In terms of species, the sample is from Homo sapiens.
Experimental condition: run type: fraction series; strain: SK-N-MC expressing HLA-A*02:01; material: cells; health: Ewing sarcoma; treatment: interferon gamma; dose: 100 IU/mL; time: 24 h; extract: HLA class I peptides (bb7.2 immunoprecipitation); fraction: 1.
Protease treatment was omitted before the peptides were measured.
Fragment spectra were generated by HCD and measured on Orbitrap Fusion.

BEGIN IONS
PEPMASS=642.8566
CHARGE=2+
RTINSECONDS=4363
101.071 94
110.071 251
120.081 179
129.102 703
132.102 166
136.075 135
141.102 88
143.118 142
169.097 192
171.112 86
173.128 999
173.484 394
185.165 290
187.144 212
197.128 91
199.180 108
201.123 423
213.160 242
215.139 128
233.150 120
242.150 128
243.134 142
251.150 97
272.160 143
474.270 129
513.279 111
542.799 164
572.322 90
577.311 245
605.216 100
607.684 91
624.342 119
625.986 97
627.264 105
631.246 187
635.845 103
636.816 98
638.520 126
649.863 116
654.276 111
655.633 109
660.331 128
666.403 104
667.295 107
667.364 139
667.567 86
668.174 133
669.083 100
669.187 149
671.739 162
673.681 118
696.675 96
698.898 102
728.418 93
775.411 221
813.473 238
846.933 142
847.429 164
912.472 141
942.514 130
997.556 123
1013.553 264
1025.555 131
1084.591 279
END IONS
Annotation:
132.10	y1 +L
666.40	y5
813.47	y6 +F
942.51	y7 +E
1013.55	y8 +A
1084.59	y9 +A
542.80	y9 2+
201.12	b2 +SL
272.16	b3 +A
775.41	b7
912.47	b8 +H
1025.56	b9 +L
513.28	b9 2+
577.31	b10 2+ +Q
242.15	y2-H2O
243.13	y2-NH3
173.13	a2
997.56	a9
101.07	Q immonium
110.07	H immonium
120.08	F immonium
Hits:
* SLAAEFRHLQL: almost certain
Chemical formula: C58H93N17O16 | Theoretical neutral mass: 1283.6986 Da | Error: +0.0 ppm | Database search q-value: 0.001